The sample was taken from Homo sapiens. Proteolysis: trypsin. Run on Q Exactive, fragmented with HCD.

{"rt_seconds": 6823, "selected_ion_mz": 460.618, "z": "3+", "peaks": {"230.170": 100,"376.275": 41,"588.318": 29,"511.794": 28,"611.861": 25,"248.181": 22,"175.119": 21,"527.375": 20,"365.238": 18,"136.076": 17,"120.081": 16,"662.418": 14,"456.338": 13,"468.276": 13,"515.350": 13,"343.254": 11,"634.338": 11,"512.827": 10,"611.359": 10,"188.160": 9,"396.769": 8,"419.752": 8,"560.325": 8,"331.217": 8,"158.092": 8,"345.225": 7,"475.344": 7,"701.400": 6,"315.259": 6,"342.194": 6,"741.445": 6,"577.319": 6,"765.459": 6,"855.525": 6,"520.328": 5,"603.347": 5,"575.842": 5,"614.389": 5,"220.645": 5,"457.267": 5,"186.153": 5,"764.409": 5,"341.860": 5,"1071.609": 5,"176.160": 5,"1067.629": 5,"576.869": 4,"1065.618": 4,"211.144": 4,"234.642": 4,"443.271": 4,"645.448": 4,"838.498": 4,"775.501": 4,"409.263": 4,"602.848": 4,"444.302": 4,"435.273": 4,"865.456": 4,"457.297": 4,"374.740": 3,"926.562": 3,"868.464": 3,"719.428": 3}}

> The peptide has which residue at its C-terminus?
K, lysine.

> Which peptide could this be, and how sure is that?
[TMT6plex]-TQELFRK[TMT6plex]
Certainty: strong

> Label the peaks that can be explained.
mz,ion
120.081,Imm-F
230.170,whole tag
331.217,b1
376.275,y1
396.769,y4^2
515.350,y2-NH3
560.325,a3
588.318,b3
662.418,y3-NH3
701.400,b4
775.501,y4-NH3

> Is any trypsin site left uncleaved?
n = 1; after R6.